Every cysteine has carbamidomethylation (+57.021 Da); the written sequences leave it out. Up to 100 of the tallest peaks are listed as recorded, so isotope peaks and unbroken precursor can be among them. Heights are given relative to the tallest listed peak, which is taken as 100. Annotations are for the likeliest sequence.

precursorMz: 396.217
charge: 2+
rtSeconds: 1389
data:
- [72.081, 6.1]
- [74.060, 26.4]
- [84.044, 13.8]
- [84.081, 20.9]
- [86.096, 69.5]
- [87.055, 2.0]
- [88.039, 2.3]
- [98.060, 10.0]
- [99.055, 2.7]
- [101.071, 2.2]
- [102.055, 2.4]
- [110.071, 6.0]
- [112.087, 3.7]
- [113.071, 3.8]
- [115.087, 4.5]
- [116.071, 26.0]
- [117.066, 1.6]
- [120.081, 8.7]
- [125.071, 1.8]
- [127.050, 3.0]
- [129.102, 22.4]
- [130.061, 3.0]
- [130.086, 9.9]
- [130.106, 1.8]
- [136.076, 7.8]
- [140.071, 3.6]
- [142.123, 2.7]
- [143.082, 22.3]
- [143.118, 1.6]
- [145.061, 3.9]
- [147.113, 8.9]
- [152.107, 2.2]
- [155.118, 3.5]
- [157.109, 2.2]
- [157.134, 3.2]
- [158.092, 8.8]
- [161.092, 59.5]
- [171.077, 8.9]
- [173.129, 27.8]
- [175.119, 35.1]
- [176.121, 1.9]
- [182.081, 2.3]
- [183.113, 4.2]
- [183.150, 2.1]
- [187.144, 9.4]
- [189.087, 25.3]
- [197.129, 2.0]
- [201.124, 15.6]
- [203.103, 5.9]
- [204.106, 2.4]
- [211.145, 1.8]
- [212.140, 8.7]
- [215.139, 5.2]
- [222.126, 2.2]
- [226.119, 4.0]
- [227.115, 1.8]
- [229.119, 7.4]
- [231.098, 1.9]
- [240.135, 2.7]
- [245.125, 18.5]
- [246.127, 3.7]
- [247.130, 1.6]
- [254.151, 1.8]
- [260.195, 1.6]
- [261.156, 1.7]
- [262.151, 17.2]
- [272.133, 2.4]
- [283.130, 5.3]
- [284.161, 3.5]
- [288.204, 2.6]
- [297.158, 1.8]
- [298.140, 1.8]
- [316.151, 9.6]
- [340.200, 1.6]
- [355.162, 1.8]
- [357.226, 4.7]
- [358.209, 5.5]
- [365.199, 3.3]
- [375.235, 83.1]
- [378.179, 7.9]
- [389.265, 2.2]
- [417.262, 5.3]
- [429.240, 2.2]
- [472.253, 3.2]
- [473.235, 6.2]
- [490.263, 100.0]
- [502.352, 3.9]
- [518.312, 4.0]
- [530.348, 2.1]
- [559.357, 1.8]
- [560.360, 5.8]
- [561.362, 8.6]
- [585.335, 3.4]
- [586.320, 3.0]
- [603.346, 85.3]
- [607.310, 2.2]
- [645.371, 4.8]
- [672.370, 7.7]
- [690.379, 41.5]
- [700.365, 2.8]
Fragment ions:
175.119 y1 +R
262.151 y2 +S
375.235 y3 +I
490.263 y4 +D
603.346 y5 +L
690.379 y6 +S
189.087 b2 +TS
157.109 y1-H2O
158.092 y1-NH3
245.125 y2-NH3
357.226 y3-H2O
358.209 y3-NH3
472.253 y4-H2O
473.235 y4-NH3
585.335 y5-H2O
586.320 y5-NH3
672.370 y6-H2O
171.077 b2-H2O
284.161 b3-H2O
74.060 a1
161.092 a2
173.129 int. SL-CO
183.113 int. SL-H2O
201.124 int. SL
229.119 int. LD
298.140 int. SLD-H2O
316.151 int. SLD
86.096 L/I immonium
88.039 D immonium
112.087 R-NH3 immonium
176.121 y1 M+1
246.127 y2-NH3 M+1
Sequence: TSLDISR, probability 0.99
Modified residues: none | Molecular formula: C32H58N10O13 | Calculated monoisotopic mass: 790.4185 Da | Share of listed intensity explained: 67% | Observed mass: 790.419 Da | Order not shown by the fragments: none

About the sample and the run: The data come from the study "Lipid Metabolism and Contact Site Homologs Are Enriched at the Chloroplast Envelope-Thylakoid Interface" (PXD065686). The biological source of the sample is Lathyrus oleraceus. Sample details: material: chloroplast membrane fraction; extract: sucrose gradient membrane fraction, in-gel tryptic digest. Proteins were subjected to digestion with trypsin. The instrument used was Orbitrap Eclipse.